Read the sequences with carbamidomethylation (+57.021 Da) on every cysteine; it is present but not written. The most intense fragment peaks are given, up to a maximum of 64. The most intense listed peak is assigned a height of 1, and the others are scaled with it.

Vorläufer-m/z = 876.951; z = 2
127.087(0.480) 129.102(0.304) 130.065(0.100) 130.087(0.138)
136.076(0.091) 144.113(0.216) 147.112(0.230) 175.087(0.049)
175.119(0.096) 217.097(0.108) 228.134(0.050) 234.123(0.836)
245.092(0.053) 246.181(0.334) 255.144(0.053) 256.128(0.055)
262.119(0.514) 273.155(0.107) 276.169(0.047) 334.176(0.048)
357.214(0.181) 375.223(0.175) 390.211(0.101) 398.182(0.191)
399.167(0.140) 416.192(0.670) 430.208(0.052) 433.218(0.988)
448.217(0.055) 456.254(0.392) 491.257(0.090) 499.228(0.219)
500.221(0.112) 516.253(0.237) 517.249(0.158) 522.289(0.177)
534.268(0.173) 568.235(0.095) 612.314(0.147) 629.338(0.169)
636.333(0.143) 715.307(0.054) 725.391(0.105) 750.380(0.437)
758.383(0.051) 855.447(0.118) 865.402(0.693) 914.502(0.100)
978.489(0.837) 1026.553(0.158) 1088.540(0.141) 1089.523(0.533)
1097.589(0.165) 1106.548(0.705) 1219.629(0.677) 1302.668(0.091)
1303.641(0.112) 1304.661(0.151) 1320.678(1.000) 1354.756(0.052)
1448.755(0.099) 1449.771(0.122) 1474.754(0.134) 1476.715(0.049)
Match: (carb)-NFKTLQLDNNFEVK
How sure: possible
Could also be: NFK(carb)TLQLDNNFEVK - possible
These differ only in where the modification sits.
Protein: Pre-mRNA-processing factor 19 (PRPF19, Q9UMS4); Residues: 426-439; Precursor neutral mass: 1751.887 Da
What each peak is (top candidate):
129.102 → y1-H2O
130.087 → y1-NH3
147.112 → y1
234.123 → int NF-CO
246.181 → y2
262.119 → int NF
276.169 → int FK
357.214 → y3-H2O
375.223 → y3
416.192 → b3-NH3
433.218 → b3
516.253 → b4-H2O
522.289 → y4
534.268 → b4
629.338 → b5-H2O
636.333 → y5
750.380 → y6
758.383 → b6-NH3
865.402 → y7
978.489 → y8
1088.540 → y9-H2O
1089.523 → y9-NH3
1106.548 → y9
1219.629 → y10
1302.668 → y11-H2O
1303.641 → y11-NH3
1320.678 → y11

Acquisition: The sample material stems from Homo sapiens. The proteins had been digested by trypsin. The technique used to fragment the peptides was HCD.